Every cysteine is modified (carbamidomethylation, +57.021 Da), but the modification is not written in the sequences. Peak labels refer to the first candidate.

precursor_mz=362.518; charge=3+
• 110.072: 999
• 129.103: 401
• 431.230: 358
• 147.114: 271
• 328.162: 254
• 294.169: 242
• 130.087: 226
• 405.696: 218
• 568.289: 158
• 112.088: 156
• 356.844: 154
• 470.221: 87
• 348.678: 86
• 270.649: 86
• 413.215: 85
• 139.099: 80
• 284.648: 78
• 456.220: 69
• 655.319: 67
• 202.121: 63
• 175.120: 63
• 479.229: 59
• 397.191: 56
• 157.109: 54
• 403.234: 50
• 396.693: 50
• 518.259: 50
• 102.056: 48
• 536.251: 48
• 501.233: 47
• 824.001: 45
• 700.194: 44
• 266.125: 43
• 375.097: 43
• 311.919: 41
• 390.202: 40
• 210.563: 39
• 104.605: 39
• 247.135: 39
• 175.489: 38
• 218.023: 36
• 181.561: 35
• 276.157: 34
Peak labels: [(147.114, "y1 +K"), (276.157, "y2 +E"), (390.202, "y3 +N"), (518.259, "y4 +Q"), (655.319, "y5 +H"), (328.162, "y5²⁺"), (396.693, "y6²⁺ +H"), (294.169, "b2 +RH"), (431.230, "b3 +H"), (568.289, "b4 +H"), (284.648, "b4²⁺"), (348.678, "b5²⁺ +Q"), (405.696, "b6²⁺ +N"), (470.221, "b7²⁺ +E"), (129.103, "y1-H2O"), (130.087, "y1-NH3"), (501.233, "y4-NH3"), (456.220, "y7-H2O²⁺"), (413.215, "b3-H2O"), (403.234, "a3"), (356.844, "parent-NH3³⁺"), (266.125, "int. HQ"), (102.056, "immonium E"), (110.072, "immonium H"), (112.088, "immonium R-NH3")]
ID: RHHHQNEK
Certainty: confident
Chemical formula: C44H68N20O13 | Intensity explained: 83% | Taxon: Homo sapiens | Observed mass: 1084.532 Da | Stretches of unproven order: R1-H2

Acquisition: Sampled organism(s): Homo sapiens. Recorded for this sample: material: cell line; clinical group: cervical cancer; strain: ME180C13. Proteolytic enzyme: trypsin. Method used for fragmentation: HCD.